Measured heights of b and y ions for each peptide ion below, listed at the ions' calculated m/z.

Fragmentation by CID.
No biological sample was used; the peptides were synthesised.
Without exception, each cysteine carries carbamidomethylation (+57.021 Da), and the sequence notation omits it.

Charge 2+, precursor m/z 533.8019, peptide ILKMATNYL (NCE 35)
227.175 (280) [b2] / 279.178 (20) [b5²⁺] / 295.165 (310) [y2] / 355.270 (100) [b3] / 386.723 (20) [b7²⁺] / 409.208 (90) [y3] / 420.718 (20) [y7²⁺] / 468.255 (480) [b8²⁺] / 477.260 (90) [y8²⁺] / 486.311 (80) [b4] /
510.256 (370) [y4] / 557.348 (420) [b5] / 581.293 (90) [y5] / 658.396 (160) [b6] / 712.333 (230) [y6] / 772.439 (320) [b7] / 840.428 (999) [y7] / 935.502 (360) [b8] / 953.512 (90) [y8]

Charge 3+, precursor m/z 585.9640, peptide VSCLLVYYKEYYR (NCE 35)
187.108 (30) [b2] / 347.138 (10) [b3] / 460.222 (10) [b4] / 461.227 (30) [y6²⁺] / 501.246 (20) [y3] / 542.759 (50) [y7²⁺] / 573.307 (30) [b5] / 592.293 (60) [y8²⁺] / 630.288 (30) [y4] / 648.835 (230) [y9²⁺] /
672.375 (20) [b6] / 705.377 (300) [y10²⁺] / 758.383 (10) [y5] / 785.392 (999) [y11²⁺] / 828.908 (679) [y12²⁺]

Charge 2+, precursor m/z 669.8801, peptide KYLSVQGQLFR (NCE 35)
292.166 (80) [b2] / 322.187 (100) [y2] / 388.719 (80) [b7²⁺] / 405.250 (150) [b3] / 435.271 (140) [y3] / 492.282 (90) [b4] / 524.301 (20) [y9²⁺] / 563.330 (110) [y4] / 591.350 (260) [b5] / 605.833 (80) [y10²⁺] /
620.352 (639) [y5] / 719.409 (120) [b6] / 748.410 (819) [y6] / 776.430 (30) [b7] / 847.478 (390) [y7] / 904.489 (50) [b8] / 934.510 (999) [y8] / 1017.573 (80) [b9] / 1047.595 (869) [y9] / 1164.641 (70) [b10] /
1210.658 (619) [y10]

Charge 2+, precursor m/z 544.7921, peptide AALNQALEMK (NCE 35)
256.166 (113) [b3] / 278.153 (197) [y2] / 360.191 (127) [y6²⁺] / 370.208 (98) [b4] / 407.196 (492) [y3] / 417.213 (197) [y7²⁺] / 473.755 (999) [y8²⁺] / 498.267 (239) [b5] / 509.273 (295) [y9²⁺] / 520.280 (338) [y4] /
569.304 (141) [b6] / 591.317 (394) [y5] / 682.388 (225) [b7] / 719.376 (267) [y6] / 811.431 (211) [b8] / 833.419 (647) [y7] / 942.471 (225) [b9] / 946.503 (338) [y8]

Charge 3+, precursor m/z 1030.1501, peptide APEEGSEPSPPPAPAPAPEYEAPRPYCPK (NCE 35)
427.182 (10) [b4] / 494.755 (20) [y8²⁺] / 640.808 (20) [y10²⁺] / 664.312 (30) [y5] / 700.278 (120) [b7] / 753.856 (160) [y12²⁺] / 789.375 (20) [y13²⁺] / 797.331 (20) [b8] / 837.901 (270) [y14²⁺] / 873.419 (30) [y15²⁺] /
884.363 (110) [b9] / 917.466 (50) [y7] / 921.946 (360) [y16²⁺] / 957.464 (30) [y17²⁺] / 981.416 (30) [b10] / 988.503 (40) [y8] / 1005.991 (60) [y18²⁺] / 1054.517 (150) [y19²⁺] / 1103.043 (999) [y20²⁺] / 1117.546 (10) [y9] /
1146.560 (60) [y21²⁺] / 1195.086 (959) [y22²⁺] / 1246.559 (90) [b13] / 1259.607 (50) [y23²⁺] / 1280.609 (20) [y10] / 1303.123 (50) [y24²⁺] / 1331.634 (70) [y25²⁺] / 1343.611 (10) [b14] / 1396.155 (40) [y26²⁺] / 1414.649 (80) [b15] /
1460.677 (20) [y27²⁺] / 1506.705 (50) [y12] / 1582.738 (30) [b17] / 1674.794 (30) [y14] / 1842.884 (20) [y16]

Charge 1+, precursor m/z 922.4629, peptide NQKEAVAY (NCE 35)
371.204 (50) [b3] / 500.246 (150) [b4] / 571.283 (190) [b5] / 670.352 (999) [b6] / 680.361 (180) [y6] / 741.389 (959) [b7] / 808.420 (20) [y7]

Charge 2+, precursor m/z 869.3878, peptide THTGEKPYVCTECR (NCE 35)
335.150 (80) [y2] / 340.162 (60) [b3] / 397.183 (10) [b4] / 464.192 (20) [y3] / 526.226 (150) [b5] / 565.240 (30) [y4] / 606.779 (30) [y9²⁺] / 637.795 (30) [b11²⁺] / 654.321 (200) [b6] / 699.811 (10) [y11²⁺] /
725.271 (110) [y5] / 750.334 (350) [y12²⁺] / 751.373 (70) [b7] / 818.864 (60) [y13²⁺] / 824.339 (130) [y6] / 914.437 (20) [b8] / 987.402 (40) [y7] / 1013.505 (60) [b9] / 1084.455 (999) [y8] / 1173.536 (20) [b10] /
1212.550 (170) [y9] / 1341.593 (40) [y10] / 1398.614 (150) [y11] / 1403.626 (50) [b12] / 1499.662 (100) [y12] / 1563.657 (10) [b13]

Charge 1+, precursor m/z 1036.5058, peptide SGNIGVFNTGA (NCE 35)
372.188 (11) [b4] / 509.235 (193) [y5] / 528.278 (295) [b6] / 608.304 (79) [y6] / 665.325 (340) [y7] / 675.346 (340) [b7] / 778.409 (397) [y8] / 789.389 (284) [b8] / 890.437 (999) [b9] / 892.452 (170) [y9] /
947.458 (227) [b10] / 949.474 (45) [y10]

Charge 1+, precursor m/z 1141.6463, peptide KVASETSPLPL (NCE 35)
439.292 (30) [y4] / 515.282 (40) [b5] / 526.324 (10) [y5] / 616.330 (50) [b6] / 703.362 (310) [b7] / 800.415 (30) [b8] / 843.446 (20) [y8] / 913.499 (999) [b9] / 914.483 (70) [y9] / 1010.552 (80) [b10] /
1013.551 (20) [y10]

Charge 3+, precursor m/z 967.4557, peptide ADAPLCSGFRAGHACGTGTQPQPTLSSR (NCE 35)
349.183 (48) [y3] / 563.315 (48) [y5] / 660.367 (333) [y6] / 670.812 (71) [b13²⁺] / 706.330 (119) [b14²⁺] / 772.329 (71) [b8] / 780.875 (24) [y15²⁺] / 786.346 (95) [b15²⁺] / 788.426 (48) [y7] / 814.856 (48) [b16²⁺] /
849.405 (71) [y16²⁺] / 865.380 (143) [b17²⁺] / 877.916 (71) [y17²⁺] / 885.479 (999) [y8] / 893.891 (119) [b18²⁺] / 913.434 (71) [y18²⁺] / 919.398 (24) [b9] / 944.415 (119) [b19²⁺] / 991.485 (119) [y19²⁺] / 1008.444 (547) [b20²⁺] /
1013.537 (119) [y9] / 1065.019 (48) [y20²⁺] / 1075.499 (48) [b10] / 1093.530 (214) [y21²⁺] / 1114.585 (71) [y10] / 1121.000 (262) [b22²⁺] / 1137.046 (262) [y22²⁺] / 1146.536 (48) [b11] / 1171.607 (167) [y11] / 1203.557 (71) [b12] /
1217.061 (333) [y23²⁺] / 1272.654 (48) [y12] / 1273.603 (119) [y24²⁺] / 1276.592 (95) [b25²⁺] / 1322.129 (262) [y25²⁺] / 1329.676 (95) [y13] / 1340.616 (71) [b13] / 1411.654 (24) [b14] / 1489.706 (95) [y14] / 1560.744 (48) [y15]

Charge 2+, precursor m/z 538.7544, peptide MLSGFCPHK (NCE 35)
245.132 (150) [b2] / 284.172 (20) [y2] / 332.164 (50) [b3] / 373.176 (10) [y6²⁺] / 381.224 (90) [y3] / 389.185 (20) [b4] / 416.692 (420) [y7²⁺] / 473.234 (120) [y8²⁺] / 688.324 (60) [y5] / 696.284 (50) [b6] /
745.345 (170) [y6] / 832.377 (999) [y7] / 930.396 (110) [b8] / 945.461 (70) [y8]